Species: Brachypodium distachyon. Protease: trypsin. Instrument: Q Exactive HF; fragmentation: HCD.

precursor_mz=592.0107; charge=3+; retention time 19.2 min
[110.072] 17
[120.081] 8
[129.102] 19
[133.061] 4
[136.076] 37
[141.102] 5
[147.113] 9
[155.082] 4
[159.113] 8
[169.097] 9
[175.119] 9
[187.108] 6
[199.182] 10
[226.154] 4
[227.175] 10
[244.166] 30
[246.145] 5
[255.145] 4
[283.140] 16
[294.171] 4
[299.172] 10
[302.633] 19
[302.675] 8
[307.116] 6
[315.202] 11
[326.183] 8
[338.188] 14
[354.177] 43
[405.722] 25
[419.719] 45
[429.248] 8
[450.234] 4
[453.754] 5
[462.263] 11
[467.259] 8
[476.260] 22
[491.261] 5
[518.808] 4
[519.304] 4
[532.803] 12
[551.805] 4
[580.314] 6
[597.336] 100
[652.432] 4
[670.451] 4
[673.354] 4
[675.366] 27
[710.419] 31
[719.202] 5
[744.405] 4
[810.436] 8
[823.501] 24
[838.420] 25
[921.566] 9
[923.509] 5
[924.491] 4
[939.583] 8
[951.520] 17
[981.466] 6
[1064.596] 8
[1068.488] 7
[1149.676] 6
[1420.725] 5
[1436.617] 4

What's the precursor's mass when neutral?
From (m/z − 1.00728) × 3 we get 1773.010 Da.

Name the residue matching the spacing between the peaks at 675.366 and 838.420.
gap=163.054; residue=tyrosine (Y); residue mass=163.063

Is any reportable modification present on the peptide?
Negative.

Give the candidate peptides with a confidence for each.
{"HRLGPNYLLLPANAPK": "firm, 99%"}

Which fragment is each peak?
mz,ion
110.072,immonium H
129.102,y1-18
136.076,immonium Y
141.102,int(PA-28)
147.113,y1
155.082,int(GP)
169.097,int(PA)
199.182,int(LL-28)
226.154,y2-18
227.175,int(LL)
244.166,y2
283.140,int(PAN)
294.171,b2
299.172,y6^2
315.202,y3
338.188,b6^2
354.177,int(PANA)
419.719,b7^2
429.248,y4
467.259,b8-18^2
476.260,b8^2
532.803,b9^2
580.314,y6-17
597.336,y6
675.366,b6
710.419,y7
810.436,a7
823.501,y8
838.420,b7
951.520,b8
1064.596,b9

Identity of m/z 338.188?
At m/z 338.188: b6^2, corresponding to the first 6 residues (HRLGPN), charge 2+.

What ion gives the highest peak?
The identity of the m/z 597.336 peak is y6: the last 6 residues (PANAPK), charge 1+.

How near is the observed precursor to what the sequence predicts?
+3.0 ppm, based on a calculated m/z of 592.0089.